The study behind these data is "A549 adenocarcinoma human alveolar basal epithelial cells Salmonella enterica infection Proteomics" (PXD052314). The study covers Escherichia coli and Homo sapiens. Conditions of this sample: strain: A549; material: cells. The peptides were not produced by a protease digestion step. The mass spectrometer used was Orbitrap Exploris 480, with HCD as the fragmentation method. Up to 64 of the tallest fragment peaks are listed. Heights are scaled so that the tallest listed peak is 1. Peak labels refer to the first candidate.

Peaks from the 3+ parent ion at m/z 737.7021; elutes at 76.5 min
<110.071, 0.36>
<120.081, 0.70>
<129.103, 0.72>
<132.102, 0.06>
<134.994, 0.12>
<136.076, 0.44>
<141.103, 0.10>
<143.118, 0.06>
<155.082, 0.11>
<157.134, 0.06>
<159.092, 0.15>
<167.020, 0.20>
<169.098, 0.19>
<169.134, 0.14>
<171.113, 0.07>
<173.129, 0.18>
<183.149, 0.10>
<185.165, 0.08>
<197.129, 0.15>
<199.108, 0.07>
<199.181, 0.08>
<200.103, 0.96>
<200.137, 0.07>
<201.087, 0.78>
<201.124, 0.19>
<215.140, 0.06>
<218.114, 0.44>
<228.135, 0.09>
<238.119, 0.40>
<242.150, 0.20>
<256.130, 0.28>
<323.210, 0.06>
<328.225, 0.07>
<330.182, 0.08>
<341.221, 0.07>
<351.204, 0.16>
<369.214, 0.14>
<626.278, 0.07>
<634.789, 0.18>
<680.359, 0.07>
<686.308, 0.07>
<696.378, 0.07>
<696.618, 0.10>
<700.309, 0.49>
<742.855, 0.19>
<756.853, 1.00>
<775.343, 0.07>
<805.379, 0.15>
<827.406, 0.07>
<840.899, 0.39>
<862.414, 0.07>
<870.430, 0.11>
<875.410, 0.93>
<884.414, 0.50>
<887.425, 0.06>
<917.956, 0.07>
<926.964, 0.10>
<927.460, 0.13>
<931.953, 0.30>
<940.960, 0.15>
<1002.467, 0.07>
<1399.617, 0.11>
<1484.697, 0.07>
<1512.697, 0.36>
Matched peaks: imm(H) at 110.071; imm(F) at 120.081; imm(Y) at 136.076; internal PA-CO at 141.103; internal PA at 169.098; a2 at 173.129; y2-H2O at 200.103; y2-NH3 at 201.087; b2 at 201.124; y2 at 218.114; internal PAS-H2O at 238.119; internal IQ at 242.150; internal PAS at 256.130; b3-H2O at 330.182; internal LPAS at 369.214; b5 at 626.278; b10++ at 634.789; b11++ at 700.309; b12++ at 756.853; b13++ at 805.379; b14++ at 840.899; b15-H2O++ at 875.410; b15++ at 884.414; b16-H2O++ at 931.953; b16++ at 940.960; b8 at 1002.467; b11 at 1399.617; a12 at 1484.697; b12 at 1512.697
Interpretation: LSFYDGYRHEMLPASLIQA
Posterior probability: 0.99
Other candidates: none in contention
Modifications: none
Molecular formula: C101H151N25O29S
Precursor mass error: +0.7 ppm
Share of listed intensity explained: 72%
Cleavages seen: 11 of 18
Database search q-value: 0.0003
From protein: 6-phosphogluconate dehydrogenase, decarboxylating (PGD, P52209)
Order not fixed by the main ion series: L1-S2, F3-D5, G6-R8, H9-E10, Q18-A19